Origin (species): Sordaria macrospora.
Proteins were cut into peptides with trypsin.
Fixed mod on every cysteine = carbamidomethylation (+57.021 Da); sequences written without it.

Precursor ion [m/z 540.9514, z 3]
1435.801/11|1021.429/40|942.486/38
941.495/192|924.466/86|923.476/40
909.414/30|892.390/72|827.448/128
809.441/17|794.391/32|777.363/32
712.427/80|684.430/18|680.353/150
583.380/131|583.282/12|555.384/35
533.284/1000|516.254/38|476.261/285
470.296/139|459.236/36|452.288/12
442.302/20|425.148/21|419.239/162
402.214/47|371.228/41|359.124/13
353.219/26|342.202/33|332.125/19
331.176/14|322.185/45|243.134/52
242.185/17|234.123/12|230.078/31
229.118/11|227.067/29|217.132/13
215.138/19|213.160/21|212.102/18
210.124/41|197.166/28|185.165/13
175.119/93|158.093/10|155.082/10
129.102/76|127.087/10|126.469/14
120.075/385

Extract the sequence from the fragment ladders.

Precursor neutral mass is 1619.832 Da (m/z 540.9514, charge state 3+).

The y series goes from the C-terminus, and its starting value is water plus a proton (19.018):
y1 175.119: +156.101 = R
y2 322.185: +147.066 = F
y3 419.239: +97.054 = P
y4 476.261: +57.022 = G
y5 533.284: +57.023 = G
y6 680.353: +147.069 = F
y7 794.391: +114.038 = N
y8 909.414: +115.023 = D
Beyond the last y ion, up to the whole peptide (MH+): 711.43 = residues not identified by this step

We read the b series from the N-terminus, starting from a proton (1.007):
b2 242.185: +241.178 = perhaps K + L/I (order unknown)
b3 371.228: +129.043 = E
b4 470.296: +99.068 = V
b5 583.380: +113.084 = L/I
b6 712.427: +129.047 = E
b7 827.448: +115.021 = D
b8 941.495: +114.047 = N

Sequence with mass gaps: <gap 241.178>EVLEDNFGGPFR. Leu and Ile weigh the same, so both are written L.

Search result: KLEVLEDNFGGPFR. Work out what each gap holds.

KL weighs 241.179, for the gap of 241.178.
Its calculated mass is 1619.831 Da, and the precursor gives 1619.832.

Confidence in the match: 0.99
What each peak is: internal GP-CO (127.087), internal GP (155.082), y1-NH3 (158.093), y1 (175.119), internal VL-CO (185.165), y3^2 (210.124), internal GGP (212.102), internal VL (213.160), internal LE-CO (215.138), internal EV (229.118), internal DN (230.078), b2 (242.185), internal LE (243.134), y2 (322.185), internal LEV (342.202), b3-H2O (353.219), b3 (371.228), y3-NH3 (402.214), y3 (419.239), a4 (442.302), b4-H2O (452.288), y4-NH3 (459.236), b4 (470.296), y4 (476.261), y5-NH3 (516.254), y5 (533.284), a5 (555.384), b5 (583.380), y6 (680.353), a6 (684.430), b6 (712.427), y7-NH3 (777.363), y7 (794.391), b7-H2O (809.441), b7 (827.448), y8-NH3 (892.390), y8 (909.414), b8-H2O (923.476), b8-NH3 (924.466), b8 (941.495), y9-NH3 (1021.429)